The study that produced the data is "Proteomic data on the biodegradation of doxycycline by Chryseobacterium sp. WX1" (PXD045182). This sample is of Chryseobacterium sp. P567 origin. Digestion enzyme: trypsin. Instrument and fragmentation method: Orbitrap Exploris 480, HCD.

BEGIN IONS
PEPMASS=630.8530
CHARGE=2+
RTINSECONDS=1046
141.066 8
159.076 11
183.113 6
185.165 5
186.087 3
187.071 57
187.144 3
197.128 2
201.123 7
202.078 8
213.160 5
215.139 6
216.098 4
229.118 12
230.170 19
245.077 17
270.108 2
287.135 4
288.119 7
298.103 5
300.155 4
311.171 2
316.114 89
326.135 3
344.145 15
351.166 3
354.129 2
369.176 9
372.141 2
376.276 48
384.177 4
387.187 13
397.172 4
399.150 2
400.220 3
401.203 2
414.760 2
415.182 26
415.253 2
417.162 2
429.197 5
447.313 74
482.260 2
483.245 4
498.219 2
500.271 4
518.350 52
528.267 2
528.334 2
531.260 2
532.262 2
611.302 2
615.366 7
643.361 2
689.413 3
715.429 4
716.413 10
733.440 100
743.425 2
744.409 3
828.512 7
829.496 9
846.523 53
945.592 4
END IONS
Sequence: ADEVLTNAAK(tmt)
Estimated probability: 0.99
Runners-up: -
Modified residues: a TMT 6/10/11-plex tag on K10
Calculated monoisotopic mass: 1259.6924 Da
Precursor error: -0.8 ppm
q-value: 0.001
Observed mass: 1259.691 Da
Fragment ions: 159.076: a2, 185.165: int VL-CO, 186.087: int NA, 187.071: b2, 187.144: int LT-CO, 197.128: int LT-H2O, 201.123: int EV-CO, 213.160: int VL, 215.139: int LT, 216.098: int TN, 229.118: int EV, 230.170: whole tag, 245.077: int DE, 287.135: int TNA, 288.119: a3, 298.103: b3-H2O, 316.114: b3, 326.135: int DEV-H2O, 344.145: int DEV, 376.276: y1, 387.187: a4, 397.172: b4-H2O, 400.220: int LTNA, 414.760: y6-H2O++, 415.182: b4, 415.253: y6-NH3++, 447.313: y2, 500.271: a5, 518.350: y3, 528.267: b5, 611.302: b6-H2O, 615.366: y4-NH3, 715.429: y5-H2O, 716.413: y5-NH3, 733.440: y5, 828.512: y6-H2O, 829.496: y6-NH3, 846.523: y6, 945.592: y7